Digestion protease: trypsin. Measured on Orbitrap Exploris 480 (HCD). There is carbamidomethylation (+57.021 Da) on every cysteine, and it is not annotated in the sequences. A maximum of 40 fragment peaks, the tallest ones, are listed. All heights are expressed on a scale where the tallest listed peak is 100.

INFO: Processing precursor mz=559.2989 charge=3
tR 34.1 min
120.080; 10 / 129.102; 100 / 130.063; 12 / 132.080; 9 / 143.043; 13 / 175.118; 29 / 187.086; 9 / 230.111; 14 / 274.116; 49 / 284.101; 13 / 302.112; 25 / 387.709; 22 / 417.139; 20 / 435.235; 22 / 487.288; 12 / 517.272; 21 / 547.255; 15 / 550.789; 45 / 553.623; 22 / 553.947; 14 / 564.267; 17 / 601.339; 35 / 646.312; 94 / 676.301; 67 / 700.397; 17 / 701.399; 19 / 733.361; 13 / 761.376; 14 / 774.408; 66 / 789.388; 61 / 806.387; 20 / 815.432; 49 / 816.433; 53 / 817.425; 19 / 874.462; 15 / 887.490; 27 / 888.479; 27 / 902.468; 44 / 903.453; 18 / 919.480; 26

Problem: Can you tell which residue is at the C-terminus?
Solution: The residue is arginine (R).

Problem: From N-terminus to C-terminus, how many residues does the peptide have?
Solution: It has 13 residues.

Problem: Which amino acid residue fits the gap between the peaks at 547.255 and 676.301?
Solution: The spacing of 129.046 matches glutamate (E), whose residue mass is 129.043.

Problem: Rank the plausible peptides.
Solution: NRFEEILKEENVR, probability 99%

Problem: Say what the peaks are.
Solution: immonium F (120.08) | y1 (175.12) | y6^2 (387.71) | y4 (517.27) | b4 (547.26) | p-17^3 (553.62) | y5 (646.31) | b5 (676.30) | y6 (774.41) | b6 (789.39) | y7 (887.49) | b7 (902.47)

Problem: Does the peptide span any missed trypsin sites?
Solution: 2, C-terminal to R2 and K8.

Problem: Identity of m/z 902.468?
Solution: m/z 902.468 corresponds to b7, i.e. the first 7 residues (NRFEEIL), charge 1+.